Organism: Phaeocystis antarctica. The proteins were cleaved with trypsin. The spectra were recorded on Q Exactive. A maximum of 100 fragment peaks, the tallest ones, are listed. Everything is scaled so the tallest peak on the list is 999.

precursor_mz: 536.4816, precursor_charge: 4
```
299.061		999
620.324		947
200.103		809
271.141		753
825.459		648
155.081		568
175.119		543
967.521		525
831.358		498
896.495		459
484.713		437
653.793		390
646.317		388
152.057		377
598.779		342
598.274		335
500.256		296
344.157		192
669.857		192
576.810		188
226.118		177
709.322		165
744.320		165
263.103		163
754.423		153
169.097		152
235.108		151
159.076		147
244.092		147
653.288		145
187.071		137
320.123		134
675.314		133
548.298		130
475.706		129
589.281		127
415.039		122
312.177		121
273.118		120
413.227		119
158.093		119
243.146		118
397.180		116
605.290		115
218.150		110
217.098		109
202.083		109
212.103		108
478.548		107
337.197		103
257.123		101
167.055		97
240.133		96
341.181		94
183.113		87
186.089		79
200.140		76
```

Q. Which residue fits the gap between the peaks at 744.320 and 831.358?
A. Here the gap is 87.038, a match for serine (S) with its residue mass of 87.032.

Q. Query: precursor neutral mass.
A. Result 2141.897 Da; calc: (m/z − 1.00728) × 4.

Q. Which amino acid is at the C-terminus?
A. Arginine [R].

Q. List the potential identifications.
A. FDGEQDQQGGLHSDESTHR
Probability: 0.99

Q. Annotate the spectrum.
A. y1 = 175.119 | y2 = 312.177 | y3 = 413.227 | y4 = 500.256 | y6 = 744.320 | y7 = 831.358 | y8++ = 484.713 | y11++ = 598.274 | b2 = 263.103 | b3 = 320.123 | y1-NH3 = 158.093 | y8-H2O++ = 475.706 | y12-NH3++ = 653.793 | a2 = 235.108 | y11++ 13C = 598.779

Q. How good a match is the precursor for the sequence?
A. From the calculated m/z, 536.4822, an error of -1.2 ppm follows.

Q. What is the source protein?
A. Prolyl 4-hydroxylase alpha subunit Fe(2+) 2OG dioxygenase domain-containing protein (PANT1444_LOCUS8321, A0A7S0HFM5), residues 154 to 172.

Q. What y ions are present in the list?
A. y1, y2, y3, y4, y6, y7, y8 and y11.